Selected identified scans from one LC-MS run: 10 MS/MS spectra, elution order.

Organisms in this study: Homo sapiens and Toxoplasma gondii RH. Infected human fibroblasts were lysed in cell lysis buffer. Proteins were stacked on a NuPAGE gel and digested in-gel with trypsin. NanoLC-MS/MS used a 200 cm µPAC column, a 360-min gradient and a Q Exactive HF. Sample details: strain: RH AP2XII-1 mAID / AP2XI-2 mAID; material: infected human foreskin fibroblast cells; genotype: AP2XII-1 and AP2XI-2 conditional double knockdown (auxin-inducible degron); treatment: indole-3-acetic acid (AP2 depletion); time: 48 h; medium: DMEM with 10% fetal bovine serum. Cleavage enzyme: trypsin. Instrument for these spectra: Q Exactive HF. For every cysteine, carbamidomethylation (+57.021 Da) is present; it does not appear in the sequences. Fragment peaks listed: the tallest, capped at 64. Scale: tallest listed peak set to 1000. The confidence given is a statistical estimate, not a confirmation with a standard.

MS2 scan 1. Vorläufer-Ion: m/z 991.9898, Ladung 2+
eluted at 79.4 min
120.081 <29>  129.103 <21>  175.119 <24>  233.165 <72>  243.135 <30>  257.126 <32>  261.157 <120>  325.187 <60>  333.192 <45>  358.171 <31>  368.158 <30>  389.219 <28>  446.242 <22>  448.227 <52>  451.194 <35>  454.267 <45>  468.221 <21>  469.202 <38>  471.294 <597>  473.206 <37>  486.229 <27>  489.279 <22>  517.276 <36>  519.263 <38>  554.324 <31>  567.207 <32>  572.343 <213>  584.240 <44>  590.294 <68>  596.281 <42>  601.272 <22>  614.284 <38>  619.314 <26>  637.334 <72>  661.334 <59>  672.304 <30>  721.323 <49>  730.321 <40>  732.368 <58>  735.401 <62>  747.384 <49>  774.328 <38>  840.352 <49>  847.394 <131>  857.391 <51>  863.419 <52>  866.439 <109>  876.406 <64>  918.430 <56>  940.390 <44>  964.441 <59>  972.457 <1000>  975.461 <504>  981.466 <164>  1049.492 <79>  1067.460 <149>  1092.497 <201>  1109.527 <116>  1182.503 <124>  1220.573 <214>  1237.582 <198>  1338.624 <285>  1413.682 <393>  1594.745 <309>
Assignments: 120.081 = imm(F); 129.103 = y1-H2O; 233.165 = a2; 257.126 = internal QQ; 261.157 = b2; 325.187 = internal PIN; 358.171 = internal QTQ; 389.219 = b3; 446.242 = b4; 454.267 = y4-NH3; 471.294 = y4; 486.229 = internal QTQQ; 489.279 = a5; 517.276 = b5; 554.324 = y5-H2O; 572.343 = y5; 735.401 = y6; 866.439 = y7; 964.441 = y8-NH3; 981.466 = y8; 1092.497 = y9-NH3; 1109.527 = y9; 1220.573 = y10-NH3; 1237.582 = y10; 1338.624 = y11; 1594.745 = y14
Best candidate: FLQGAQTQQDMYTPINK
Match confidence: 0.99
PTMs: none | Order not shown by the fragments: F1-L2, P14-K17

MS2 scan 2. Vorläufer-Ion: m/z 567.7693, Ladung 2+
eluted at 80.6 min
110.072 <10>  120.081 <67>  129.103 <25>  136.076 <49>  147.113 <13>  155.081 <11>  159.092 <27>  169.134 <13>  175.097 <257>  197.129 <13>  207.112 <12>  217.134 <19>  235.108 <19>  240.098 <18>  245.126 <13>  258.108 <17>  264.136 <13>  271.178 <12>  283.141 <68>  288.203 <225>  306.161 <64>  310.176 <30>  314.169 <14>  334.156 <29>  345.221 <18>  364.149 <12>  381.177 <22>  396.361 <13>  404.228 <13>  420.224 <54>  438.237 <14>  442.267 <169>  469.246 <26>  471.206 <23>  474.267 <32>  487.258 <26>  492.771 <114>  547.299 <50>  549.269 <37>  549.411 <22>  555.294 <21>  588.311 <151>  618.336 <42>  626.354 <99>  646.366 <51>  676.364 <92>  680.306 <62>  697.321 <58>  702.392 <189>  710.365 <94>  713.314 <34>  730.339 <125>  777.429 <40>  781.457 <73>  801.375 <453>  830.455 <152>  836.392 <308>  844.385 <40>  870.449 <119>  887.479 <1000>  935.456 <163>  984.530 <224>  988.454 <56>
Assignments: 120.081 = imm(F); 129.103 = y1-H2O; 136.076 = imm(Y); 147.113 = y1; 159.092 = imm(W); 306.161 = a2; 310.176 = y2; 334.156 = b2; 420.224 = y3-H2O; 438.237 = y3; 549.269 = y4-H2O; 713.314 = y5-NH3; 730.339 = y5; 801.375 = y6
Best candidate: FWAYEQYK
Match confidence: 0.99
PTMs: none | Order not shown by the fragments: F1-W2, Y4-E5

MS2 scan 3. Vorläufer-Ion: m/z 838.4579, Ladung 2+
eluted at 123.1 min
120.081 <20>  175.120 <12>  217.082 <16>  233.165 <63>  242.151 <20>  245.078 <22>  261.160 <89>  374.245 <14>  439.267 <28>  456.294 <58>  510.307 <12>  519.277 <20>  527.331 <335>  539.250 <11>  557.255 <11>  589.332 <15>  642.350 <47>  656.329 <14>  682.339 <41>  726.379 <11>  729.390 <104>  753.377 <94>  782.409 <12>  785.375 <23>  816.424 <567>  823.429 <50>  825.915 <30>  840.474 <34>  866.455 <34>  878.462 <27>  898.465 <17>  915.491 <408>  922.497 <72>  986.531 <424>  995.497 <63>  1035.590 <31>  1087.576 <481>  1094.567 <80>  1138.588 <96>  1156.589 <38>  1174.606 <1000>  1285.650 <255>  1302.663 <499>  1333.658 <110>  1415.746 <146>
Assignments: 120.081 = imm(F); 175.120 = y1; 233.165 = a2; 242.151 = internal IQ; 261.160 = b2; 374.245 = b3; 439.267 = y4-NH3; 456.294 = y4; 510.307 = y5-NH3; 527.331 = y5; 589.332 = b5; 729.390 = y7; 816.424 = y8; 898.465 = y9-NH3; 915.491 = y9; 986.531 = y10; 1087.576 = y11; 1156.589 = y12-H2O; 1174.606 = y12; 1285.650 = y13-NH3; 1302.663 = y13; 1415.746 = y14
Best candidate: FLIQSTAVSSDAPLAR
Match confidence: 0.99
PTMs: none | Order not shown by the fragments: F1-L2, S10-D11, P13-A15

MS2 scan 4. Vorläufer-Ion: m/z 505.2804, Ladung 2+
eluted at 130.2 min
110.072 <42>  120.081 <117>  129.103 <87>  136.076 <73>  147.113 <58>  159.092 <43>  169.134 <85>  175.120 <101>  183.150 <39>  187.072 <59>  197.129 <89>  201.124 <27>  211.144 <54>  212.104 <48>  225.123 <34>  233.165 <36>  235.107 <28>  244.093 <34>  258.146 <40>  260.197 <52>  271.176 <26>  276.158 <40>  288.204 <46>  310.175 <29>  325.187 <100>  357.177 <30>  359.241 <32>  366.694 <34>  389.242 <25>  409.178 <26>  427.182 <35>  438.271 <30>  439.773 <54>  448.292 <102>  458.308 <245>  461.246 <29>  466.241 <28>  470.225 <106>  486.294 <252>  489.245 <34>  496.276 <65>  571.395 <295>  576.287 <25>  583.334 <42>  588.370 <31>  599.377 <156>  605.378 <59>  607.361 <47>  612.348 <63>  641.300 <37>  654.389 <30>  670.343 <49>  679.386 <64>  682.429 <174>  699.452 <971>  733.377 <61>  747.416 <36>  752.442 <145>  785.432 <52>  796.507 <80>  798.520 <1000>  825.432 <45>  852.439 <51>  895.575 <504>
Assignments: 129.103 = y1-H2O; 147.113 = y1; 197.129 = a2; 225.123 = b2; 258.146 = y2-H2O; 276.158 = y2; 389.242 = y3; 486.294 = y4; 496.276 = p-H2O^2; 599.377 = y5; 785.432 = y7
Best candidate: [Gln->pyro-Glu]-QLGELPIEK
Match confidence: 0.90
PTMs: cyclisation to pyroglutamate on the N-terminus | Order not shown by the fragments: Q1-L2, G3-E4
Probably co-isolated: IPVQLGIIR, 2+, precursor 504.83. Ions: 175.120 = y1; 211.144 = b2; 288.204 = y2; 438.271 = b4; 458.308 = y4; 571.395 = y5; 699.452 = y6; 798.520 = y7; 895.575 = y8

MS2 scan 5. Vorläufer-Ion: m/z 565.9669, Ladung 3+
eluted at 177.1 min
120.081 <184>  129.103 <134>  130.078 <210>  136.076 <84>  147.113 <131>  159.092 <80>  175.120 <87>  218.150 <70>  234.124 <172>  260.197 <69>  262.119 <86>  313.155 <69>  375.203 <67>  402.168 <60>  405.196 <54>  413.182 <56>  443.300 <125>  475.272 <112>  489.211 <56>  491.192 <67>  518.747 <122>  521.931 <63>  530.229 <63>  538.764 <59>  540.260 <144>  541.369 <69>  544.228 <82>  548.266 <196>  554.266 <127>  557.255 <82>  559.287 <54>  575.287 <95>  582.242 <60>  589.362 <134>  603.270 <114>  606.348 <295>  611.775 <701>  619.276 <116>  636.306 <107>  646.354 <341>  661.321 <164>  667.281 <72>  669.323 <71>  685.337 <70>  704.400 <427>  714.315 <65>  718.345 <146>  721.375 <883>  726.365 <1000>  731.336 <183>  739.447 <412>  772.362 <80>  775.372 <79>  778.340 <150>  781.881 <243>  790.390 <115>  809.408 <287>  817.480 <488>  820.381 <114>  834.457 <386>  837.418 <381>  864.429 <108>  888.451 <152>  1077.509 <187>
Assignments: 120.081 = imm(F); 129.103 = y1-H2O; 147.113 = y1; 234.124 = a2; 260.197 = y2; 262.119 = b2; 606.348 = y6; 721.375 = y7; 731.336 = b7-H2O; 834.457 = y8
Best candidate: FNSAELSLLDGSTTLK
Match confidence: 0.90
PTMs: none | Order not shown by the fragments: F1-N2, S3-L8, G11-T14

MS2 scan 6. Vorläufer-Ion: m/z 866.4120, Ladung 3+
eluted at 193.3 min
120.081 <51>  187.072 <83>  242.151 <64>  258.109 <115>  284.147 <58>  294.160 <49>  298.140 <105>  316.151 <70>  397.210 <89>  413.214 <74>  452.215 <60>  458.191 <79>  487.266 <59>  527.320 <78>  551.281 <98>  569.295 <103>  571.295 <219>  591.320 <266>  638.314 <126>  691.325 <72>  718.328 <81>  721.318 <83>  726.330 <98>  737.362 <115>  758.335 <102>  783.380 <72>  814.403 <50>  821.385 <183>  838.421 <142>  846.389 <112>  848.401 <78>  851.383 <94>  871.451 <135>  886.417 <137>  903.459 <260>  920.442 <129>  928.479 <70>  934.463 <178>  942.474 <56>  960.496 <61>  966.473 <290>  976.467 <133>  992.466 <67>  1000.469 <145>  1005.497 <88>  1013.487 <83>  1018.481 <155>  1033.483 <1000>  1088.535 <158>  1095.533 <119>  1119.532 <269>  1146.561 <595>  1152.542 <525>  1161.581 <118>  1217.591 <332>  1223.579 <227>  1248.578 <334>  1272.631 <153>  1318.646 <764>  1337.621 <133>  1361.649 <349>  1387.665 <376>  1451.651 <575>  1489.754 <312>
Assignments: 120.081 = imm(F); 187.072 = b2; 242.151 = internal LGA; 258.109 = b3; 413.214 = internal INNA; 527.320 = y5-CH4SO; 591.320 = y5; 726.330 = y13^2; 871.451 = y17-CH4SO^2; 903.459 = y17^2; 966.473 = y8; 1033.483 = b10; 1095.533 = y9; 1146.561 = b11; 1152.542 = y10; 1223.579 = y11; 1337.621 = y12; 1387.665 = y13-CH4SO; 1451.651 = y13
Best candidate: DAAFNCLGALINNAGESCKPSM[Oxidation]LK
Match confidence: 0.90
PTMs: oxidation on M22 | Order not shown by the fragments: D1-A2, F4-L7, G8-L10, S17-K19, P20-K24

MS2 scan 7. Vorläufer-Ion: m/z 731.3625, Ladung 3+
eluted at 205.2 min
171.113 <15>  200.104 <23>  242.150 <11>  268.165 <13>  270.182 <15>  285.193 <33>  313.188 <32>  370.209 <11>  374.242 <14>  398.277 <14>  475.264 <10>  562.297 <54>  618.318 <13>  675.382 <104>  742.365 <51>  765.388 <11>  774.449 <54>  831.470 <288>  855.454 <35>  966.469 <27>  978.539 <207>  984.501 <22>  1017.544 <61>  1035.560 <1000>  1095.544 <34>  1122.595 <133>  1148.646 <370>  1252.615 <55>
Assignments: 171.113 = b2; 270.182 = b3; 374.242 = y4; 742.365 = y7; 855.454 = y8; 966.469 = b17^2; 984.501 = y9; 1095.544 = y10-NH3; 1252.615 = y12-CH4SO
Best candidate: VAVLGICYGM[Oxidation]QEICHALGGK
Match confidence: 0.90
PTMs: oxidation on M10 | Order not shown by the fragments: V1-A2, L4-Q11, C14-A16, G18-K20
Probably co-isolated: AGALLGFGVLSSNVR, 2+, precursor 730.92. Ions: 200.104 = b3; 313.188 = b4; 475.264 = y4; 562.297 = y5; 675.382 = y6; 774.449 = y7; 831.470 = y8; 978.539 = y9; 1035.560 = y10; 1148.646 = y11

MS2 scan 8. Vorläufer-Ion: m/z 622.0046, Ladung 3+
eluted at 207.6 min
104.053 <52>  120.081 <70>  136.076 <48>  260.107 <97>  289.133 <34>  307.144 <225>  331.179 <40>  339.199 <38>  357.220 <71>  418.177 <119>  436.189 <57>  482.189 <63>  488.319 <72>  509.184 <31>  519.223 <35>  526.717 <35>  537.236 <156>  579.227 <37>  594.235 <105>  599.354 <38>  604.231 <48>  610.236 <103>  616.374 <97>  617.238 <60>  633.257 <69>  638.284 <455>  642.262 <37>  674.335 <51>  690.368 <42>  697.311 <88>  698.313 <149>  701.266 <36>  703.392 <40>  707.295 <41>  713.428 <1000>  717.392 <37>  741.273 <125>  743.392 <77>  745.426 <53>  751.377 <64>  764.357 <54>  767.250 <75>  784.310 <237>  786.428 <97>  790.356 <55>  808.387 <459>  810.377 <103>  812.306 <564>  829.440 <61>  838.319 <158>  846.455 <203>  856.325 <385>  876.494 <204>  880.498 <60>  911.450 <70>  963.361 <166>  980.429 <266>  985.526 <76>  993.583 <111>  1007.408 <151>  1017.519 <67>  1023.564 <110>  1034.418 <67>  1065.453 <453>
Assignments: 120.081 = imm(F); 136.076 = imm(Y); 357.220 = y6^2; 488.319 = y4; 537.236 = internal EFYP; 599.354 = y5-NH3; 616.374 = y5; 713.428 = y6; 876.494 = y7; 1023.564 = y8
Best candidate: VAQALSAAEFYPQILSR
Match confidence: 0.90
PTMs: none | Order not shown by the fragments: V1-E9, I14-R17

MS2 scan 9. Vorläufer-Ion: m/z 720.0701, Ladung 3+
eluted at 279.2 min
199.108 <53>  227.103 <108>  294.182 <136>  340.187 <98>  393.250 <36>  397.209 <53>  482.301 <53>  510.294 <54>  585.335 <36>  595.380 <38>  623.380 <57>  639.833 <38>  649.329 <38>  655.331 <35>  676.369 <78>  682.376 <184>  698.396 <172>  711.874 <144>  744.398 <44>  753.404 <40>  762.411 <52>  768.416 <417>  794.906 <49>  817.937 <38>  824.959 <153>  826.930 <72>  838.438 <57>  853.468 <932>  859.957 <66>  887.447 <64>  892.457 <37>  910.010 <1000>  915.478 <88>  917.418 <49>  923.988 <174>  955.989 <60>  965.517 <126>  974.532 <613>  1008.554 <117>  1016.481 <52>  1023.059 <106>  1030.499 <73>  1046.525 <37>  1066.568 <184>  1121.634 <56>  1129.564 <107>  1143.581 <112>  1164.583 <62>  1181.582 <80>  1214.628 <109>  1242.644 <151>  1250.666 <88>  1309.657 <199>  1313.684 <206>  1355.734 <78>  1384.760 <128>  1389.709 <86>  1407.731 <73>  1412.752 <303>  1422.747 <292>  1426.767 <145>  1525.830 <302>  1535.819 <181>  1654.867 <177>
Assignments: 199.108 = internal PE-CO; 227.103 = internal PE; 294.182 = y2; 340.187 = b3; 393.250 = y3; 397.209 = internal PELG; 482.301 = a5; 510.294 = b5; 595.380 = a6; 623.380 = b6; 655.331 = y11^2; 682.376 = y18^3; 711.874 = y12^2; 768.416 = y13^2; 824.959 = y14^2; 853.468 = y15^2; 892.457 = y8-H2O; 910.010 = y16^2; 974.532 = y17^2; 1023.059 = y18^2; 1066.568 = y9; 1309.657 = y11; 1422.747 = y12; 1535.819 = y13
Best candidate: LPELGILLQDRPDGTFVFK
Match confidence: 0.99
PTMs: none | Order not shown by the fragments: Q9-D10, R11-F16, F18-K19

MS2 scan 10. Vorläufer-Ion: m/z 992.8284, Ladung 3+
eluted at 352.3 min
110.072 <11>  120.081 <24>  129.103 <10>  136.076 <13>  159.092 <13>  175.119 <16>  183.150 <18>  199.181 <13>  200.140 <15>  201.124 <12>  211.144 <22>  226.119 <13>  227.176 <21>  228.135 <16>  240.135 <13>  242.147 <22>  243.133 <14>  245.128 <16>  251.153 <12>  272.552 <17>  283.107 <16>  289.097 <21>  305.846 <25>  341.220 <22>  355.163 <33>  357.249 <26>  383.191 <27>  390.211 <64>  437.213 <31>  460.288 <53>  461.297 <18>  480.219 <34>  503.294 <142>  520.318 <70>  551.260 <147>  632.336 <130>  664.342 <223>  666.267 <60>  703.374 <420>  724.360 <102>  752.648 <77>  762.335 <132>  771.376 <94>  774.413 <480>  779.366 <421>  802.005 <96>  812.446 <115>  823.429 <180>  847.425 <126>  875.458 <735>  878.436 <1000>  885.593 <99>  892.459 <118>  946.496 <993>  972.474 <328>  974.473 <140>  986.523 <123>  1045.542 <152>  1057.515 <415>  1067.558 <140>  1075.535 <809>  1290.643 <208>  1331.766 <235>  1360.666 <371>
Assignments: 120.081 = imm(F); 159.092 = imm(W); 175.119 = y1; 199.181 = a2; 200.140 = internal LN-CO; 201.124 = internal SL; 227.176 = b2; 228.135 = internal LN; 243.133 = internal LE; 341.220 = b3; 390.211 = y3; 503.294 = y4; 632.336 = y5; 703.374 = y6; 771.376 = b6-NH3; 774.413 = y7; 875.458 = y8; 946.496 = y9; 972.474 = y19-H2O^2; 1057.515 = y10-H2O; 1075.535 = y10; 1360.666 = y13
Best candidate: LLNFWNLNSLSENAGDLEATAAELSQR
Match confidence: 0.90
PTMs: none | Order not shown by the fragments: F4-A14, G15-L17, S25-Q26